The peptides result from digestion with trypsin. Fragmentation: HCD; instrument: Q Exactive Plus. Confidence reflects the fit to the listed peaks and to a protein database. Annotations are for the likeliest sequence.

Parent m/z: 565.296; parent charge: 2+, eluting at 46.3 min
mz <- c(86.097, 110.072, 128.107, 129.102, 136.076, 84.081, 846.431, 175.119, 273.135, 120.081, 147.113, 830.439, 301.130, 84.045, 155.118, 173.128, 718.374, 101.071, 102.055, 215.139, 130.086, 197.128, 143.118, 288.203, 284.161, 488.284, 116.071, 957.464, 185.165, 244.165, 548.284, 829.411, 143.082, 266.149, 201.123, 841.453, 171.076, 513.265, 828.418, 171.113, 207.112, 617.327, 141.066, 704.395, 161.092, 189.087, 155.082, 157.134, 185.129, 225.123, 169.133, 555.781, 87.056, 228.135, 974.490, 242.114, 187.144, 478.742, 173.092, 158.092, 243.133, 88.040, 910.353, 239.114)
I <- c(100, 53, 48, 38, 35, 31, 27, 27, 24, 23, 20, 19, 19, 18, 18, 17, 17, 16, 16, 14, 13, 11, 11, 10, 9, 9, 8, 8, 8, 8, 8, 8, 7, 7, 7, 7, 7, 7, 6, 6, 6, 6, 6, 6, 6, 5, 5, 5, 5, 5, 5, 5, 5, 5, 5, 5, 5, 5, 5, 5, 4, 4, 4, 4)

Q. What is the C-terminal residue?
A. Arginine, i.e. R.

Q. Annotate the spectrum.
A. 175.119: y1 | 288.203: y2 | 488.284: y4 | 617.327: y5 | 718.374: y6 | 846.431: y7 | 974.490: y8 | 284.161: b2 | 513.265: b4 | 158.092: y1-NH3 | 828.418: y7-H2O | 829.411: y7-NH3 | 957.464: y8-NH3 | 478.742: y8-H2O++ | 266.149: b2-H2O | 128.107: a1 | 84.045: E-H2O immonium | 86.097: L/I immonium | 101.071: Q immonium | 102.055: E immonium

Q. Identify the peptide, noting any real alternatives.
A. {"[+42.0106]-LQQTEAELR": "fairly high"}

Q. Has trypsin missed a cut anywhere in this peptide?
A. There are none.